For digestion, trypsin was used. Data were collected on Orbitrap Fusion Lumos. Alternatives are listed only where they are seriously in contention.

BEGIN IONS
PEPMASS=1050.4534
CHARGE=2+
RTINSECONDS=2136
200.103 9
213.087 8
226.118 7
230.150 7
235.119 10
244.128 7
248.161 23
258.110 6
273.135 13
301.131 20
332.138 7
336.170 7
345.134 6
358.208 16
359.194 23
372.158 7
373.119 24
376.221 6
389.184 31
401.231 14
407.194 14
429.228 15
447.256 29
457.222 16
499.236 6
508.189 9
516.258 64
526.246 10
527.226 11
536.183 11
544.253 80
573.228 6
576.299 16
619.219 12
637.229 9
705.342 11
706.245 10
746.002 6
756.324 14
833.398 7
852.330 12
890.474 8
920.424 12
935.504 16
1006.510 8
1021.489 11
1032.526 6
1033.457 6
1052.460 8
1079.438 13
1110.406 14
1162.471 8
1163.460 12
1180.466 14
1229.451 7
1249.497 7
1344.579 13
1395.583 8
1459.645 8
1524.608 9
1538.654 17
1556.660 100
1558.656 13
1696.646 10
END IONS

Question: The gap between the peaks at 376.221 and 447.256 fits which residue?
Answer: Observed difference: 71.035. Matching residue: alanine (A). Residue mass: 71.037.

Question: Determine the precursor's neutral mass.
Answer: (m/z − 1.00728) × 2 = 2098.892 Da.

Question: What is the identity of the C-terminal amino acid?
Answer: Lysine [K].

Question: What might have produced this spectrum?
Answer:
#1 DKYHPDC[+57.0215]YTSQEEAQTK | high

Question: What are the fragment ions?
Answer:
| m/z | ion |
|---|---|
| 200.103 | internal-AQ |
| 213.087 | internal-PD |
| 226.118 | b2-H2O |
| 230.150 | y2-H2O |
| 235.119 | internal-HP |
| 244.128 | b2 |
| 248.161 | y2 |
| 258.110 | internal-QE |
| 273.135 | internal-YH-CO |
| 301.131 | internal-YH |
| 358.208 | y3-H2O |
| 359.194 | y3-NH3 |
| 373.119 | internal-PDC[+57.0215] |
| 376.221 | y3 |
| 389.184 | b3-H2O |
| 407.194 | b3 |
| 429.228 | internal-KYH |
| 447.256 | y4 |
| 516.258 | a4 |
| 526.246 | b4-H2O |
| 527.226 | b4-NH3 |
| 536.183 | internal-PDC[+57.0215]Y |
| 544.253 | b4 |
| 576.299 | y5 |
| 637.229 | internal-PDC[+57.0215]YT |
| 705.342 | y6 |
| 756.324 | b6 |
| 833.398 | y7 |
| 920.424 | y8 |
| 1021.489 | y9 |
| 1079.438 | b8 |
| 1162.471 | b9-H2O |
| 1163.460 | b9-NH3 |
| 1180.466 | b9 |
| 1249.497 | b10-H2O |
| 1344.579 | y11 |
| 1395.583 | b11 |
| 1524.608 | b12 |
| 1538.654 | y13-H2O |
| 1556.660 | y13 |

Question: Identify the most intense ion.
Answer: At m/z 1556.660: y13, corresponding to the last 13 residues (PDCYTSQEEAQTK), charge 1+.

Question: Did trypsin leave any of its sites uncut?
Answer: Total missed: 1 (after K2).